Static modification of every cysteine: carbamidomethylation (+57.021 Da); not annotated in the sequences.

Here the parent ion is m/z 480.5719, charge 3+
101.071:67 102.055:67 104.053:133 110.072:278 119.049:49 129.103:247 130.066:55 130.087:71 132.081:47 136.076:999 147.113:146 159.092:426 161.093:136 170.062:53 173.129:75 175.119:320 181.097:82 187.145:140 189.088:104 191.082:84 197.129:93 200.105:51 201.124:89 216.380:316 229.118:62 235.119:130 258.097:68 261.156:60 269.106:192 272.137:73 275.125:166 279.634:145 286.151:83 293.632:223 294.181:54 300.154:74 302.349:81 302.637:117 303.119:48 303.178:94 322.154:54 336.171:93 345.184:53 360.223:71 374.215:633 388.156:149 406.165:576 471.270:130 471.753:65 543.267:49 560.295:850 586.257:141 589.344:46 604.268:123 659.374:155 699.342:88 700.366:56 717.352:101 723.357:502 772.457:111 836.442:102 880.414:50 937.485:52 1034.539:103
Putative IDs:
1. MHHPTIYWAQR, 0.99
Mods: none | Chemical formula: C66H94N20O15S | Monoisotopic mass: 1438.6928 Da | Precursor error: +0.7 ppm | Matched intensity: 67% | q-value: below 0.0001 | Precursor neutral mass: 1438.694 Da | Order not fixed by the main ion series: M1-H2
Identified fragments: 175.119 is y1 | 303.178 is y2 | 374.215 is y3 | 560.295 is y4 | 723.357 is y5 | 836.442 is y6 | 937.485 is y7 | 1034.539 is y8 | 269.106 is b2 | 406.165 is b3 | 604.268 is b5 | 302.637 is b5++ | 717.352 is b6 | 880.414 is b7 | 286.151 is y2-NH3 | 543.267 is y4-NH3 | 272.137 is y4-NH3++ | 388.156 is b3-H2O | 586.257 is b5-H2O | 293.632 is b5-H2O++ | 699.342 is b6-H2O | 235.119 is int HP | 275.125 is int HH | 101.071 is imm(Q) | 104.053 is imm(M) | 110.072 is imm(H) | 136.076 is imm(Y) | 159.092 is imm(W)

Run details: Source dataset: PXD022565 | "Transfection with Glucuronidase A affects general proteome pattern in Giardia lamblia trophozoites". Sample from Giardia duodenalis assemblage B. Experimental condition: strain: WBC6; material: trophozoites; genotype: wild type (untransfected); medium: modified TYI-S-33. Cleavage enzyme: trypsin. Spectra were recorded on Q Exactive HF using HCD fragmentation.